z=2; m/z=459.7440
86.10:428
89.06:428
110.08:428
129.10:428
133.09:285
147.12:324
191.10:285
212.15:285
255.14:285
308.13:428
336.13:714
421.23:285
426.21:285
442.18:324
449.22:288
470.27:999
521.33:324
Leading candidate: (-17.03)-QSHLPTPR
Probability: 0.85
Competing matches: another sequence or form (0.15)
Formula: C40H63N13O12; Precursor mass error: +1.7 ppm; Backbone bonds with an ion: 2 of 7; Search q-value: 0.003; Protein's organism: Helicobacter pylori; Neutral mass: 917.473 Da; Residues the ladder does not order: Q1-H3, P5-R8
Ions assigned:
  86.10 imm. L/I
  255.14 y2-17
  336.13 b3
  449.22 b4
  470.27 y4

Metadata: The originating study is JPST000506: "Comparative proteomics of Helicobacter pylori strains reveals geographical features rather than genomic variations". Bacterial cell lysates digested with trypsin, with phosphopeptide analysis; LC-MS/MS on Q Exactive and TripleTOF 5600 instruments. Digestion enzyme: trypsin.